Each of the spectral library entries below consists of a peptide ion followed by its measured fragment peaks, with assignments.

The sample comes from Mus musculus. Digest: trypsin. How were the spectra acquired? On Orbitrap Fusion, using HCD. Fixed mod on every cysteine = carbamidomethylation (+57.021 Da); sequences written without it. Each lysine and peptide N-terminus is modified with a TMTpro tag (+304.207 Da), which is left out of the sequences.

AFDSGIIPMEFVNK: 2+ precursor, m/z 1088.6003
103.565 3
103.863 3
111.195 3
115.211 4
116.711 3
121.933 4
138.055 5
147.644 4
154.011 4
164.911 5
168.215 4
169.025 4
173.493 26
173.502 100
204.087 5
228.521 5
230.170 8
250.974 5
299.236 5
305.216 10 tag ion
354.038 6
358.146 5 internal PME
376.254 21 b1
388.289 6
427.766 5
451.322 24 y1
476.967 6
477.026 11
477.066 10
565.364 20 y2
638.352 11 b3
664.432 13 y3
782.404 28 b5
867.493 13 a6
895.486 47 b6
1008.570 38 b7
1016.885 7
1063.979 6
1150.620 8 y7-H2O
1168.639 38 y7
1281.716 11 y8
Match confidence: confident, 99%

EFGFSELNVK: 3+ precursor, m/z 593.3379
100.189 1
102.052 1
102.055 16 immonium E
103.503 1
104.053 2
107.758 2
113.030 1
119.493 2
120.081 45 immonium F
120.529 1
136.076 22
141.103 2
143.200 2
151.067 2
151.264 2
169.097 2
173.492 4
173.502 33
183.114 2
186.124 5
187.767 2
189.087 6 internal SE-CO
197.129 5
199.071 9 internal SE-H2O
205.096 2 internal FG
217.082 10 internal SE
217.097 6
225.124 5
228.134 7 internal LN
230.171 7
233.180 4
237.124 5
274.118 5 internal GFS-H2O
274.691 3
286.690 3
292.130 2 internal GFS
300.120 4
305.215 10 tag ion
355.070 4
367.874 2
374.861 2
376.252 2
388.289 4
418.301 6
427.724 6
434.259 23 b1
436.729 3
443.830 2
450.318 8
451.321 100 y1
476.731 2
476.784 4
476.829 4
492.244 7
505.331 7
550.390 25 y2
553.335 5 a2
560.374 3
564.406 13
581.326 17 b2
605.358 3
618.418 8
620.339 4 b3-H2O
621.430 3
637.345 5
638.349 52 b3
647.406 12 y3-NH3
653.359 4
664.433 28 y3
675.401 4
679.433 10
687.437 4
705.450 5
757.422 14 a4
760.490 3 y4-NH3
767.408 2 b4-H2O
777.516 4 y4
784.411 4
785.417 30 b4
801.446 4
816.424 4
834.492 6
835.482 3
844.454 4 a5
854.438 22 b5-H2O
872.449 17 b5
917.528 5
929.510 4
955.481 3
973.496 9 a6
983.480 9 b6-H2O
1000.488 3
1001.491 43 b6
1214.019 3
1460.318 3
Match confidence: confident, 99%